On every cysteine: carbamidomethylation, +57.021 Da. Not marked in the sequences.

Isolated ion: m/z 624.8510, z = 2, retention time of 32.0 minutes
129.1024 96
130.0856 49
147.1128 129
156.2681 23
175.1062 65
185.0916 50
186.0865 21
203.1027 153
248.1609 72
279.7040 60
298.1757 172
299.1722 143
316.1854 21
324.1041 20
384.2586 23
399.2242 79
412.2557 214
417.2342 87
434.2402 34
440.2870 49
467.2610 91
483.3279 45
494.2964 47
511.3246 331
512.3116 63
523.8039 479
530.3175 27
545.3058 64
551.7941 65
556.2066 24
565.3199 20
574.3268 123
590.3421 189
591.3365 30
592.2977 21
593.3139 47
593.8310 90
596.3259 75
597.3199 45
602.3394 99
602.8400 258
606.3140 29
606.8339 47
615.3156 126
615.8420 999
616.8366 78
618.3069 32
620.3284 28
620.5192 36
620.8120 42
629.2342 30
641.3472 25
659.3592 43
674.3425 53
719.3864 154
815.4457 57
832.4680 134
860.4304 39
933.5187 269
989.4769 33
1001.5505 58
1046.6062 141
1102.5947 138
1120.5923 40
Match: TTLTIERWTK
Probability: 0.99
Mods: none; Formula: C56H93N15O17; Mass error: +0.0 ppm; Intensity explained: 64%; Neutral mass: 1247.687 Da; Stretches of unproven order: none
Matched peaks: 147.1128 = y1 +K | 248.1609 = y2 +T | 434.2402 = y3 +W | 590.3421 = y4 +R | 719.3864 = y5 +E | 832.4680 = y6 +I | 933.5187 = y7 +T | 467.2610 = y7++ | 1046.6062 = y8 +L | 523.8039 = y8++ | 574.3268 = y9++ +T | 203.1027 = b2 +TT | 316.1854 = b3 +L | 417.2342 = b4 +T | 530.3175 = b5 +I | 659.3592 = b6 +E | 1001.5505 = b8 +RW | 1102.5947 = b9 +T | 551.7941 = b9++ | 129.1024 = y1-H2O | 130.0856 = y1-NH3 | 815.4457 = y6-NH3 | 565.3199 = y9-H2O++ | 185.0916 = b2-H2O | 298.1757 = b3-H2O | 399.2242 = b4-H2O | 512.3116 = b5-H2O | 641.3472 = b6-H2O | 175.1062 = a2 | 615.8420 = precursor-H2O++

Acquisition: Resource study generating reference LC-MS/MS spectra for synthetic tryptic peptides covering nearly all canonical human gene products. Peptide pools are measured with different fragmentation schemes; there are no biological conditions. Sample conditions: run type: standard. Fragmentation by HCD. No biological sample was used; the peptides were synthesised.